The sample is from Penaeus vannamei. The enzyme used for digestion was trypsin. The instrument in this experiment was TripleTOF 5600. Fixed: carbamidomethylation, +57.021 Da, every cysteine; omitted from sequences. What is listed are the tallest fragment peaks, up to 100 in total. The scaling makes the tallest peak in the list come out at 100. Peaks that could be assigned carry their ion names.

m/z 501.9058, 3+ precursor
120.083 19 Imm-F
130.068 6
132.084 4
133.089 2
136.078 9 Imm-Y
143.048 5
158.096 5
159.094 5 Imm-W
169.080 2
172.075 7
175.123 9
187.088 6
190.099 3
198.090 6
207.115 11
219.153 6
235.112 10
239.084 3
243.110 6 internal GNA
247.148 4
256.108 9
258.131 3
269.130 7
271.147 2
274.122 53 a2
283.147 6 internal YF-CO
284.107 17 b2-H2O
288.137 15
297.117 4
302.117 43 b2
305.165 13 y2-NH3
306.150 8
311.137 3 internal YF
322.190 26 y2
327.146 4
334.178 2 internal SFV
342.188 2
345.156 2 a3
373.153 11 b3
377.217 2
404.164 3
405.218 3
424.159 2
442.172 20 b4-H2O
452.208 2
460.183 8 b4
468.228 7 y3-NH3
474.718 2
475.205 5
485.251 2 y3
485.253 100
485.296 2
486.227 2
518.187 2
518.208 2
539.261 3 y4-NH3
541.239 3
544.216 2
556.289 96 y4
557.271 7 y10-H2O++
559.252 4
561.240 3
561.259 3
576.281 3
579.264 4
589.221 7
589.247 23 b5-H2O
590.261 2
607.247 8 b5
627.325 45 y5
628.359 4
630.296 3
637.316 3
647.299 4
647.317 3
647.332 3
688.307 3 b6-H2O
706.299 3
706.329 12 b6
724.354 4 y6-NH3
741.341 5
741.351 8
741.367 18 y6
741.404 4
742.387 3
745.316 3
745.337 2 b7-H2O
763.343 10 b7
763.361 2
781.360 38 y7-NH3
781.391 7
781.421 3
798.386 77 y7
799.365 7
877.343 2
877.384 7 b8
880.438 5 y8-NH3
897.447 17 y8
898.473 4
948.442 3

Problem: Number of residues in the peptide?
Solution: 13 residues in total.

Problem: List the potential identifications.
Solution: DWASFVGNAAYFR (very strong, 99%)

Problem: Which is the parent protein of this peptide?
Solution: Hemocyanin (A0A1Y0DT76), residues 109 to 121 (other genes whose proteins hold it: 4).